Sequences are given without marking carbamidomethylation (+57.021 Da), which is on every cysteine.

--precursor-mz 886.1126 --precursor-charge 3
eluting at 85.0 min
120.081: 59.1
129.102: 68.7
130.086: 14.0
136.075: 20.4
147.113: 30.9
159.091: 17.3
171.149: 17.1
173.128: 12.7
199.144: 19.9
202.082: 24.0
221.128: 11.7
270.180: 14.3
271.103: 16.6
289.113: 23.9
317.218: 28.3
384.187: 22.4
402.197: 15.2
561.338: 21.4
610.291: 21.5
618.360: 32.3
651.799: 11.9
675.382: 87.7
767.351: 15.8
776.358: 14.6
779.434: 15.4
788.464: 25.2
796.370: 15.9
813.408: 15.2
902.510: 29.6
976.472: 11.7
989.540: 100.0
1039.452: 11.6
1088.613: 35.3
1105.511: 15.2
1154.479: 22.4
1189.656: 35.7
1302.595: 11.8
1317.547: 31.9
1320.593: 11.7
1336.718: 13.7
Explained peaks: 120.081 [imm F], 129.102 [y1-H2O], 130.086 [y1-NH3], 136.075 [imm Y], 147.113 [y1], 202.082 [b2], 271.103 [b3-H2O], 289.113 [b3], 317.218 [y3], 384.187 [b4-H2O], 402.197 [b4], 561.338 [y5], 618.360 [y6], 651.799 [b13-H2O++], 675.382 [y7], 788.464 [y8], 813.408 [b8], 902.510 [y9], 976.472 [b9], 989.540 [y10], 1088.613 [y11], 1105.511 [b10], 1189.656 [y12], 1302.595 [b13-H2O], 1320.593 [b13], 1336.718 [y13]
Candidate peptides:
1. SNSLKPADYEGGTFTVSNLGGPFGIK | 99%
Chemical formula: C119H182N30O39 | Calculated mass: 2655.3180 Da | Precursor error: -0.8 ppm | Intensity explained: 76% | Bond coverage: 17 of 25 | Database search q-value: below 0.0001

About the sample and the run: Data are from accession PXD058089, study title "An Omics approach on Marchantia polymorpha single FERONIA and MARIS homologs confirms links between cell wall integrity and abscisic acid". Biological source: Marchantia polymorpha. Conditions of this sample: run type: fraction series; material: thallus with rhizoids; pooled conditions: Tak-1, Tak-2, Mpfer-1, Mpmri-1; extract: strong cation exchange fractionation; fraction: SCX fraction 8. Peptides were generated by digestion with trypsin. Note that the data were acquired on Q Exactive Plus with HCD fragmentation.